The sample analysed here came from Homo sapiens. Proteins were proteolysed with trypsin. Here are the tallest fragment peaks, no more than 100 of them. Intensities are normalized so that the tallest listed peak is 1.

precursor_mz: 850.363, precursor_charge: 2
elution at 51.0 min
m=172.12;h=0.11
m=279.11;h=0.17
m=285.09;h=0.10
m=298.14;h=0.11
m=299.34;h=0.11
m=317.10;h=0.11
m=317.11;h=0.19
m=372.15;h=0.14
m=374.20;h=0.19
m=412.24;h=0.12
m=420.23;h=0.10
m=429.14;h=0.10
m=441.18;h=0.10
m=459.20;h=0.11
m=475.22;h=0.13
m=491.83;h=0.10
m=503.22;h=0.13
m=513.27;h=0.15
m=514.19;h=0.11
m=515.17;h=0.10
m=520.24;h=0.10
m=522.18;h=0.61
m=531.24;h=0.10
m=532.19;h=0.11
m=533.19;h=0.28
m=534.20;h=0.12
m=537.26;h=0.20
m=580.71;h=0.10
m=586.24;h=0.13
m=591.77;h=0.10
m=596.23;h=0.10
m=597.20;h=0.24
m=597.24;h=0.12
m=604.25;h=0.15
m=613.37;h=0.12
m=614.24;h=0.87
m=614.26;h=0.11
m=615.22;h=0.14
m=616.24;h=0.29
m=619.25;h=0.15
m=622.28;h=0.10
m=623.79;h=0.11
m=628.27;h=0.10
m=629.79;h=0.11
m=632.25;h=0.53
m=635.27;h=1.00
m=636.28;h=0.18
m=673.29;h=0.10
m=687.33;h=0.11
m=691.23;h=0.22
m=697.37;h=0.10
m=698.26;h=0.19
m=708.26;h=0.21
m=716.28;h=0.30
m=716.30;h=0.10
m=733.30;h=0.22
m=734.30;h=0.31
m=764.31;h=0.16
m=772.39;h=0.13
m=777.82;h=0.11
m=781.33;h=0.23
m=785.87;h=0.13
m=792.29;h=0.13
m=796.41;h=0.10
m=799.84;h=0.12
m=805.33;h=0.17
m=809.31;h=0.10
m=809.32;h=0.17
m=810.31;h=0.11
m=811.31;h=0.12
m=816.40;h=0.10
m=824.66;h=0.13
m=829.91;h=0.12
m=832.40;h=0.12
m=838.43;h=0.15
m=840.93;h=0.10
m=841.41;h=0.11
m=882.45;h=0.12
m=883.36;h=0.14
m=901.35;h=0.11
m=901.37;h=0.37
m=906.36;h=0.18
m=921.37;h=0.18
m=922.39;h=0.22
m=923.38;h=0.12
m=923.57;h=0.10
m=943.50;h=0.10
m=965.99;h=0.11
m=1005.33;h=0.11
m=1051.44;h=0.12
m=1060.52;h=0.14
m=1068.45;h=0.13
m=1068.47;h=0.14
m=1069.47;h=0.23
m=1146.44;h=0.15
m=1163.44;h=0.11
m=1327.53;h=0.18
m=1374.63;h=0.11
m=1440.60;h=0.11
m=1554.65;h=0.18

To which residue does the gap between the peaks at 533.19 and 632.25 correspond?
Delta = 99.06; match: valine (V) (residue mass 99.07).

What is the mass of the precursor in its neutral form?
Neutral mass: 1698.711 Da; formula: (m/z − 1.00728) × 2.

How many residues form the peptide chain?
Peptide length = 14 residues.

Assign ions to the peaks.
y3 +NIQ: 374.20
y4 +Y: 537.26
y6 +DE: 781.33
y8 +TW: 1068.45
b3 +NSD: 317.11
b5 +DT: 533.19
b6 +V: 632.25
b7 +T: 733.30
b10 +WDE: 1163.44
y4-NH3: 520.24
y6-NH3: 764.31
y8-NH3: 1051.44
b5-H2O: 515.17
b6-H2O: 614.24
b6-NH3: 615.22
b7-NH3: 716.28
b8-H2O: 901.37
b10-NH3: 1146.44
a6: 604.25
int(DEYN): 522.18

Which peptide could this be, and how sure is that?
NSDDTVTWDEYNIQ, probability 99%

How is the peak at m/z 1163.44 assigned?
The ion observed at m/z 1163.44 is b10. It represents the first 10 residues (NSDDTVTWDE), charge 1+.

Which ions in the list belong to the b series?
b3, b5, b6, b7 and b10.

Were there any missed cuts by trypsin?
No missed cleavages.